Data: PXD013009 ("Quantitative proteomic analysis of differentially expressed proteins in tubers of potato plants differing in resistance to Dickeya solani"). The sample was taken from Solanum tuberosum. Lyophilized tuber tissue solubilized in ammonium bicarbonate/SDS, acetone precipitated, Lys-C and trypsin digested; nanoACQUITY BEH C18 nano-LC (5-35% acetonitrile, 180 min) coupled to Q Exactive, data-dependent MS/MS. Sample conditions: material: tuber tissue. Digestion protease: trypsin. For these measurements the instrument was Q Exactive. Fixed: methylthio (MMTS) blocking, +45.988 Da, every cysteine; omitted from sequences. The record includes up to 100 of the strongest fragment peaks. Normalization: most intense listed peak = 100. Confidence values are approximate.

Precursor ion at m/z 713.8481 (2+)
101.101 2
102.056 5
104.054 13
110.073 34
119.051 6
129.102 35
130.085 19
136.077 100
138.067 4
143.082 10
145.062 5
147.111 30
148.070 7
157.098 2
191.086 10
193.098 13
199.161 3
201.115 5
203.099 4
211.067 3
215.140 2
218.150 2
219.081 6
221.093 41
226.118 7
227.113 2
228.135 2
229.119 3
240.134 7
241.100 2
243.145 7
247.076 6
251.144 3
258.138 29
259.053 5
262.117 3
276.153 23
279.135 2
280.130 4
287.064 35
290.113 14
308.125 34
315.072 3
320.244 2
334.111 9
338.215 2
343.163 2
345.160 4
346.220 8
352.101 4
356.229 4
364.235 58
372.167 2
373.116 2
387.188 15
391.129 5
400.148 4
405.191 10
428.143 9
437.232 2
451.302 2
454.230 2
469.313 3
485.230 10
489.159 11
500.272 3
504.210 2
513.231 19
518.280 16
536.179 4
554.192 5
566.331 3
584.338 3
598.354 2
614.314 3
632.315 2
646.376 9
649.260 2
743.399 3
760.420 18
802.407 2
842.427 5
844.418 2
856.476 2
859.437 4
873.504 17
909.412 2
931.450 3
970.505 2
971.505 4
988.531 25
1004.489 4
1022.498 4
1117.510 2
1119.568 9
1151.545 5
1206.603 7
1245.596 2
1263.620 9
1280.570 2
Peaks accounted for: 102.06 is imm E; 104.05 is imm M; 129.10 is y1-18; 130.09 is y1-17; 136.08 is imm Y; 145.06 is int GS; 147.11 is y1; 191.09 is int SM-28; 193.10 is a2; 219.08 is int SM; 221.09 is b2; 228.14 is int LN; 229.12 is int DL; 243.15 is int NK; 247.08 is int MD; 276.15 is y2; 280.13 is a3; 290.11 is b3-18; 308.13 is b3; 343.16 is int DLN; 356.23 is int LNK; 387.19 is y3-18; 391.13 is int GSMD; 405.19 is y3; 469.31 is int LNKL; 500.27 is y4-18; 518.28 is y4; 536.18 is b5-18; 554.19 is b5; 632.32 is y11^2; 646.38 is y5; 649.26 is b6-18; 743.40 is y6-17; 760.42 is y6; 856.48 is y7-17; 873.50 is y7; 909.41 is b8; 970.51 is y8-18; 971.51 is y8-17; 988.53 is y8; 1004.49 is b9-18; 1022.50 is b9; 1119.57 is y9; 1151.55 is b10; 1206.60 is y10; 1245.60 is y11-18; 1263.62 is y11; 1280.57 is b11
Candidate: YGSMDLNKLEEK (prob. 0.99)
Modifications: none
Molecular formula: C61H99N15O22S
Mass error: +0.5 ppm
Backbone bonds with an ion: 11 of 11
Neutral mass: 1425.682 Da
Order not fixed by the main ion series: none